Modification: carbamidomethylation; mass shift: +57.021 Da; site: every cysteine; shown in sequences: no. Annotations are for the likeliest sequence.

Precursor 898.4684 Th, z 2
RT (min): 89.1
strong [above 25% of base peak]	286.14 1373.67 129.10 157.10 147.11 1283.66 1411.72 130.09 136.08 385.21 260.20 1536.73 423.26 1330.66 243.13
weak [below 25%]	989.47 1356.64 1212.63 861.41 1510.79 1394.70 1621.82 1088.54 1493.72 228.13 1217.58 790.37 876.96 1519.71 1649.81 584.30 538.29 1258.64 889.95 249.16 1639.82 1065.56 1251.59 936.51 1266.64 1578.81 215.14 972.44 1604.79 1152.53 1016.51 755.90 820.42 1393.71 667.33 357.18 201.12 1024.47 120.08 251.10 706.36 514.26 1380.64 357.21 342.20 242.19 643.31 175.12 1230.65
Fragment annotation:
  120.08 F immonium
  129.10 a(1)
  130.09 y(1)-NH3
  136.08 Y immonium
  147.11 y(1)
  157.10 b(1)
  215.14 int IE-CO
  228.13 int VQ
  242.19 y(2)-H2O
  243.13 int IE
  260.20 y(2)
  286.14 b(2)
  357.18 int EVQ
  357.21 a(3)
  385.21 b(3)
  423.26 y(3)
  514.26 int RIED
  538.29 y(4)
  584.30 b(5)
  667.33 y(5)
  706.36 y(11)²⁺
  755.90 y(12)²⁺
  820.42 y(13)²⁺
  889.95 parent-NH3²⁺
  936.51 y(7)
  1016.51 b(8)
  1065.56 y(8)
  1212.63 y(9)
  1230.65 a(10)
  1258.64 b(10)
  1266.64 y(10)-NH3
  1283.66 y(10)
  1356.64 b(11)-NH3
  1373.67 b(11)
  1393.71 y(11)-H2O
  1394.70 y(11)-NH3
  1411.72 y(11)
  1510.79 y(12)
  1519.71 b(12)-NH3
  1536.73 b(12)
  1621.82 y(13)-H2O
  1639.82 y(13)
  1649.81 b(13)
Peptide: (+43.01)-LEVQAFERIEDYIK, 99%
Formula: C81H126N20O26
Protein: Calsequestrin-2 (CASQ2, O14958)
Observed mass: 1794.922 Da
Order taken from the database: none

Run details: The specimen is from Homo sapiens. Experimental condition: clinical group: histologically normal; time: fetal; material: heart; extract: basic reversed-phase peptide fractionation; method: basic reversed-phase fractionation, LTQ Orbitrap Elite; fraction: 06. Proteins were digested with trypsin. Fragmentation method: HCD.